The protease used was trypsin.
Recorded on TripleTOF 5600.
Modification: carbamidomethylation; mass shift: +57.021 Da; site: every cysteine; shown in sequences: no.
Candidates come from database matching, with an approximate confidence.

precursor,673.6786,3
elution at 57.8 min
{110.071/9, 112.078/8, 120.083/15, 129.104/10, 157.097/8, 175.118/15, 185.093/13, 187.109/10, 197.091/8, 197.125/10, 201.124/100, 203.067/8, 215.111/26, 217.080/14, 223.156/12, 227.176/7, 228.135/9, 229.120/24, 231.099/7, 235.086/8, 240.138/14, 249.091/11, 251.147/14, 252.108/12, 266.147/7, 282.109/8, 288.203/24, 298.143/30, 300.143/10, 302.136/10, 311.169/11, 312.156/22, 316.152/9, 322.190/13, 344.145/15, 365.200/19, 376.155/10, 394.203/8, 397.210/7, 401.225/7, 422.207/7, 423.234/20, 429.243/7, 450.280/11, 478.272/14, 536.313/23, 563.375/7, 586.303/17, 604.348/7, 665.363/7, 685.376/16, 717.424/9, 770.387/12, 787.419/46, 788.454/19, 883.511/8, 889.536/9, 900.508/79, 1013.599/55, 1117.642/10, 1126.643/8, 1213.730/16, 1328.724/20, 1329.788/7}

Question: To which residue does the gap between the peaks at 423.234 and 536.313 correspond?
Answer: The step is 113.079; leucine or isoleucine (L/I) has residue mass 113.084 and matches it.

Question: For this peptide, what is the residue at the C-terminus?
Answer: The residue is arginine (R).

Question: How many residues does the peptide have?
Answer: Number of residues: 17.

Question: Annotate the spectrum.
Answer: 201.12 a2, 900.51 y7, 1013.60 y8, 787.42 y6, 229.12 b2, 536.31 y4, 312.16 b3-CH4SO, 1328.72 y11, 423.23 y3, 120.08 imm. F, 175.12 y1, 217.08 internal TD, 322.19 y2, 770.39 y6-NH3, 252.11 internal NH, 249.09 internal M(ox)T, 302.14 internal VDS, 376.16 b3, 228.14 internal LN, 316.15 internal TDV, 110.07 imm. H, 203.07 internal DS, 227.18 internal LI

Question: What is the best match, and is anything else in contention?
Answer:
1. DLM(ox)TDVDSLILNHITFR [0.99]

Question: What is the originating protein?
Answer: Serpin domain-containing protein (A0A5F9CUK5), residues 197 to 213.

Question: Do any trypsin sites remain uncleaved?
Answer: Missed sites: 0.

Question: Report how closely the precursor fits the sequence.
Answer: The m/z calculates to 673.6787, so the error is -0.2 ppm.

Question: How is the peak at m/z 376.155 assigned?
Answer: Peak m/z 376.155 -> b3: the first 3 residues (DLM), charge 1+.